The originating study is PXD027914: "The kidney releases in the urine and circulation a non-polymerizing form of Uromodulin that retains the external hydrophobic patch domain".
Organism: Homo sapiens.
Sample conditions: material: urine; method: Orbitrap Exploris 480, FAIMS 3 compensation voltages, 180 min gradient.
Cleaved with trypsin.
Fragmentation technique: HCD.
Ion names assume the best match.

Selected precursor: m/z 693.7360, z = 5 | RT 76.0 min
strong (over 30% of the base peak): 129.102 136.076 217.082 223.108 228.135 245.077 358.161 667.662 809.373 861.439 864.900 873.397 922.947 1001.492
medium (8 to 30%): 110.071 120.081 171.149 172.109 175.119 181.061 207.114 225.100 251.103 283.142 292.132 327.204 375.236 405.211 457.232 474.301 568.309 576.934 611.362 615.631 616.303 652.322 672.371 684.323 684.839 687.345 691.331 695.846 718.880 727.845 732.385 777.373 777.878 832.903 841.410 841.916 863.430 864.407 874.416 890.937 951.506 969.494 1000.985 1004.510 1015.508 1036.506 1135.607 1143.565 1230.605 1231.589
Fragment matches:
mz,ion
175.119,y1+ +R
375.236,y3+ +SL
474.301,y4+ +V
611.362,y5+ +H
684.323,y11++
727.845,y12++ +S
809.373,y13++ +Y
873.397,y14++ +Q
922.947,y15++ +V
615.631,y15+++
1000.985,y17++ +GV
667.662,y17+++
1036.506,y18++ +A
691.331,y18+++
245.077,b2+ +DE
358.161,b3+ +L
457.232,b4+ +V
732.385,b6+ +KF
861.439,b7+ +E
1015.508,b9+ +PG
1143.565,b10+ +Q
1230.605,b11+ +S
951.506,y8-CH4SO+
695.846,y12-CH4SO++
777.373,y13-CH4SO++
841.410,y14-CH4SO++
864.407,y14-H2O++
864.900,y14-NH3++
890.937,y15-CH4SO++
1004.510,y18-CH4SO++
568.309,b5-NH3+
217.082,a2+
223.108,internal SY-CO
225.100,internal SH
228.135,internal VQ
251.103,internal SY
283.142,internal PGQ
292.132,internal QY
327.204,internal VVQ
405.211,internal KFE
110.071,imm. H
120.081,imm. F
136.076,imm. Y
777.878,y13-CH4SO++ iso1
841.916,y14-CH4SO++ iso1
1001.492,y17++ iso1
Proposed sequence: DELVKFEPGQSYAGVVQYSHSQM(ox)QEHVSLR
Confidence in the match: very strong
Competing matches: none
Formula: C151H230N42O50S
Calculated monoisotopic mass: 3463.6467 Da
Explained intensity: 78%
Bonds covered: 19 of 29
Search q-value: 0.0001
Protein: Collagen alpha-1(VI) chain (COL6A1, P12109)
Protein's organism: Homo sapiens
Neutral mass: 3463.644 Da
Order not fixed by the main ion series: D1-E2, K5-F6, P8-G9, G14-V15, H20-E25, S28-L29